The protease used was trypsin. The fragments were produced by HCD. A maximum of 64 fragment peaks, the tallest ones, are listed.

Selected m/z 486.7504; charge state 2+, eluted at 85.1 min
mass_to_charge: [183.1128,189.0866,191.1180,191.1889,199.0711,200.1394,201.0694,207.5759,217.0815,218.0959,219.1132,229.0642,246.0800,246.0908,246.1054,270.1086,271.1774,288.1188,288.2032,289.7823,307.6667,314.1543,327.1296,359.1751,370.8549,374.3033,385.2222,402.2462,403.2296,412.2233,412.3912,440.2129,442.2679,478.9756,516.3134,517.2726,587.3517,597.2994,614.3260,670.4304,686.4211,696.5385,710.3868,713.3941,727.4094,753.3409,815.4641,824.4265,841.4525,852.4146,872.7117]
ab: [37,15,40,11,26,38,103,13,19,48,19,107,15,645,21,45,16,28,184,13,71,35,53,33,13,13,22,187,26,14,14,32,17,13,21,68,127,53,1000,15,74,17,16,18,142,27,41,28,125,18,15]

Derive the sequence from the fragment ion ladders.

Neutral precursor mass: 971.486 Da, from m/z 486.7504 at charge 2+.

Take water plus a proton (19.018) as the start and read the y series from the C-terminus:
y2 288.2032: +269.1854 = a gap, perhaps L/I + R
y3 402.2462: +114.0430 = N
y4 517.2726: +115.0264 = D
y5 614.3260: +97.0534 = P
y6 727.4094: +113.0834 = L/I
y7 841.4525: +114.0431 = N
Subtract the last y ion from the whole peptide (MH+): 131.04 = M

Take a proton (1.007) as the start and read the b series from the N-terminus:
b2 246.0908: +245.0835 = a gap, perhaps M + N
b3 359.1751: +113.0843 = L/I

Result: MNLPDN<gap 269.1854>, incomplete where a mass is shown. Mass does not tell L from I, so L stands for either.

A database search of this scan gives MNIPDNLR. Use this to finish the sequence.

Gap 269.1854 -> LR (269.185)
The peptide's calculated mass is 971.486 Da.

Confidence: very high
Assignments: y2+ at 288.2032, y3+ at 402.2462, y4+ at 517.2726, y5+ at 614.3260, y5++ at 307.6667, y6+ at 727.4094, y7+ at 841.4525, b2+ at 246.0908, b3+ at 359.1751, y2-NH3+ at 271.1774, y3-NH3+ at 385.2222, y5-NH3+ at 597.2994, y6-NH3+ at 710.3868, y7-NH3+ at 824.4265, y7-H2O++ at 412.2233, b2-NH3+ at 229.0642, a2+ at 218.0959, internal PDN at 327.1296, internal NIPD at 440.2129
Apparently also in the isolation window: ASEVALDLR (2+), giving b3+ at 288.1188, y3+ at 403.2296, y4+ at 516.3134, y5+ at 587.3517, y6+ at 686.4211, y7+ at 815.4641